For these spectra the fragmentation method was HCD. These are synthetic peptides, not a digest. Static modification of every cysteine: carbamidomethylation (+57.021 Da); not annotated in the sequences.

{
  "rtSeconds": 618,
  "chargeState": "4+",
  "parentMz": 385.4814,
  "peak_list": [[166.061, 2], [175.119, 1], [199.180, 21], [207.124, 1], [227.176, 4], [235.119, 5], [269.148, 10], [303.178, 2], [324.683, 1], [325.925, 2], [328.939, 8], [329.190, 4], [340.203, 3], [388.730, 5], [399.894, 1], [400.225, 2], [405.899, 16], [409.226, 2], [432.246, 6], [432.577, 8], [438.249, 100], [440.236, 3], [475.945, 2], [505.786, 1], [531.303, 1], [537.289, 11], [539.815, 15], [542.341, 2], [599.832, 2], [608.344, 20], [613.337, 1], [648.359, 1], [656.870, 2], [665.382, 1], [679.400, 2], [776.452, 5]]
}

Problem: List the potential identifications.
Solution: IIPHSRVAKPHQR (99%)

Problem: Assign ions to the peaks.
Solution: y1 175.119, y2 303.178, y3 440.236, y4 537.289, y4(2+) 269.148, y5 665.382, y9(2+) 539.815, y10(2+) 608.344, y10(3+) 405.899, y11(2+) 656.870, y11(3+) 438.249, y11(4+) 328.939, y12(3+) 475.945, b2 227.176, y5-NH3 648.359, y5-NH3(2+) 324.683, y9-NH3(2+) 531.303, y10-NH3(2+) 599.832, a2 199.180, PH-CO internal 207.124, PH internal 235.119, y11(4+) M+1 329.190